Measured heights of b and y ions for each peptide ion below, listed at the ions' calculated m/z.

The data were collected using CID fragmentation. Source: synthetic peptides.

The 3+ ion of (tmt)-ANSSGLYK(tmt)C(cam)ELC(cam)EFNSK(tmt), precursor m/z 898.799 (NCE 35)
301.207: 184 b1
376.276: 551 y1
415.250: 184 b2
463.308: 347 y2
502.282: 143 b3
563.792: 41 y7 2+
577.351: 551 y3
589.314: 224 b4
646.336: 265 b5
720.389: 82 b9 2+
724.419: 1000 y4
759.420: 510 b6
841.453: 918 b11 2+
853.462: 571 y5
886.957: 143 y10 2+
921.468: 735 b12 2+
922.483: 633 b7
985.989: 816 b13 2+
1013.492: 694 y6
1025.031: 163 y12 2+
1126.576: 673 y7
1160.061: 184 b16 2+
1255.619: 184 y8
1279.741: 102 b8
1415.650: 367 y9
1439.772: 102 b9
1568.814: 122 b10
1681.898: 41 b11
1772.908: 41 y10
1970.972: 20 b13

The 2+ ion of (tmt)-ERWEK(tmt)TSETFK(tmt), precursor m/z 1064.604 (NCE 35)
359.213: 40 b1
376.276: 170 y1
515.314: 60 b2
523.344: 100 y2
594.351: 10 b5 2+
624.392: 340 y3
644.874: 20 b6 2+
649.890: 30 y7 2+
688.390: 20 b7 2+
701.393: 70 b3
752.912: 210 b8 2+
803.435: 60 b9 2+
807.451: 40 y9 2+
830.436: 430 b4
840.466: 170 y5
876.970: 170 b10 2+
885.501: 1000 y10 2+
941.514: 180 y6
1187.694: 90 b5
1288.741: 30 b6
1298.772: 490 y7
1375.773: 40 b7
1427.815: 70 y8
1504.816: 280 b8
1605.864: 50 b9
1613.894: 130 y9
1752.932: 130 b10
1769.995: 30 y10

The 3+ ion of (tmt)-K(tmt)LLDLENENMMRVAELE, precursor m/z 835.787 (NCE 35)
261.145: 32 y2
294.218: 48 b1 2+
350.760: 81 b2 2+
407.302: 81 b3 2+
464.815: 1000 b4 2+
521.357: 177 b5 2+
585.879: 436 b6 2+
587.428: 129 b1
642.900: 210 b7 2+
700.512: 97 b2
707.421: 371 b8 2+
716.394: 145 y6
764.443: 500 b9 2+
789.369: 32 y13 2+
813.596: 48 b3
847.434: 113 y7
895.483: 113 b11 2+
928.623: 129 b4
973.534: 194 b12 2+
978.475: 97 y8
1023.068: 145 b13 2+
1041.707: 32 b5
1058.587: 420 b14 2+
1092.518: 194 y9
1123.108: 984 b15 2+
1170.750: 81 b6
1179.650: 210 b16 2+
1221.560: 81 y10
1335.603: 129 y11
1464.646: 48 y12
1577.730: 194 y13
1692.757: 16 y14

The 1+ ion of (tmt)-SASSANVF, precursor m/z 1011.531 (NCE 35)
317.202: 20 b1
388.239: 50 b2
475.271: 70 b3
562.303: 110 b4
633.341: 150 b5
747.383: 710 b6
846.452: 1000 b7

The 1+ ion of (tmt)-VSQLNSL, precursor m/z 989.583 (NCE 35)
329.239: 190 b1
416.271: 180 b2
544.329: 720 b3
657.413: 680 b4
661.352: 20 y6
771.456: 1000 b5
858.488: 780 b6

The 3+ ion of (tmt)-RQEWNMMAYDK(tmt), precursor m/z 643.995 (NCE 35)
322.190: 95 b3 2+
376.276: 714 y1
472.251: 428 b5 2+
491.303: 381 y2
537.771: 667 b6 2+
603.292: 1000 b7 2+
654.366: 381 y3
720.342: 238 b9 2+
725.403: 524 y4
777.855: 619 b10 2+
856.444: 238 y5
943.495: 48 b5
987.484: 48 y6
1074.535: 48 b6

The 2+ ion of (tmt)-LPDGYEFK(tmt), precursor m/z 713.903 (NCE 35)
343.254: 450 b1
376.276: 70 y1
440.307: 10 b2
523.344: 200 y2
542.779: 110 y7 2+
555.334: 640 b3
612.355: 50 b4
652.387: 70 y3
775.419: 30 b5
815.450: 30 y4
872.472: 820 y5
904.461: 110 b6
987.498: 30 y6
1051.530: 30 b7
1084.551: 1000 y7